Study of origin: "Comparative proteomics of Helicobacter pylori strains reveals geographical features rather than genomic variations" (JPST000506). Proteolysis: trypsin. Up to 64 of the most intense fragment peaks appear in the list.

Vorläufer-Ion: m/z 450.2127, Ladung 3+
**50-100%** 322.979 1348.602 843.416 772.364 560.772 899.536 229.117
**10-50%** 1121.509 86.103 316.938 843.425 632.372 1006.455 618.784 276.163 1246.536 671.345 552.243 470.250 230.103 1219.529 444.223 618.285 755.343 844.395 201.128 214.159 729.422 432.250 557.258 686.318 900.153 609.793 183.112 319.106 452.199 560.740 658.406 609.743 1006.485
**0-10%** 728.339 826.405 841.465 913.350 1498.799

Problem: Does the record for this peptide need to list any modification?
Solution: Yes, carbamidomethylation on H9.

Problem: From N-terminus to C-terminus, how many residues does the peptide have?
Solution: Length: 11 residues.

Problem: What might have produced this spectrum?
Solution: LDNYATNSH(+57.02)TR (probable)

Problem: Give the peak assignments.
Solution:
ion	m/z
a2	201.13
b2	229.12
y2	276.16
precursor-H2O+++	444.22
y3	470.25
y9-NH3++	552.24
y4	557.26
y9++	560.77
y10-NH3++	609.74
y10++	618.29
y5	671.35
y6-NH3	755.34
y6	772.36
y7-NH3	826.41
y7	843.42
y8	1006.46

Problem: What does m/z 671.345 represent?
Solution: m/z 671.345 is y5: the last 5 residues (NSHTR), charge 1+.

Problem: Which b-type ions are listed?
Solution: b2.

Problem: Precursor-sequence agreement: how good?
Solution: We calculate m/z 450.2129, so the error is -0.3 ppm.